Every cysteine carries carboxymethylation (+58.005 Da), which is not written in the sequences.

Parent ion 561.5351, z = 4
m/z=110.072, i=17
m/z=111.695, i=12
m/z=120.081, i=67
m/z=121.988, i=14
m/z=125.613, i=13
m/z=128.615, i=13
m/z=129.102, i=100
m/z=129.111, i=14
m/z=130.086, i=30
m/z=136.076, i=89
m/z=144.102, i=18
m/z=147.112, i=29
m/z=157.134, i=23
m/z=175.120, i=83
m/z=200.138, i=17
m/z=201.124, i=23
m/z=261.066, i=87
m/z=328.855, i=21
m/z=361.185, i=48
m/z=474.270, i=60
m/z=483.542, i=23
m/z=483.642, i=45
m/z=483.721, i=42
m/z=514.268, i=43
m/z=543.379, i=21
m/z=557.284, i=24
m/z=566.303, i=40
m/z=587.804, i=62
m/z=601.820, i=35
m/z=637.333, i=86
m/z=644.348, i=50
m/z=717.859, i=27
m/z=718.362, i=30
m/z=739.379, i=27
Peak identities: 110.07 imm. H, 120.08 imm. F, 136.08 imm. Y, 175.12 y1, 361.19 y3, 474.27 y4, 514.27 b9(2+), 557.28 precursor-NH3(4+), 587.80 b10(2+), 637.33 y5, 644.35 b11(2+), 717.86 b12(2+), 718.36 b12(2+) M+1
Possible identities:
1. KTAFVVEHDFIM[+15.9949]ATYLADR 90%
Chemical formula: C102H155N25O30S | Matched intensity: 51% | Bond coverage: 8 of 18 | Source protein: ATP-binding cassette sub-family E member 1 (ABCE1, P61221) | Species: Homo sapiens

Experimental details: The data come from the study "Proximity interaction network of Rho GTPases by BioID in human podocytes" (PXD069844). This sample is of Homo sapiens origin. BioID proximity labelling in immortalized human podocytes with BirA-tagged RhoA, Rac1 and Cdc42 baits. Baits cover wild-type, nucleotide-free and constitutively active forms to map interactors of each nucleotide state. The enzyme used for digestion was trypsin. Instrument used: Orbitrap Fusion.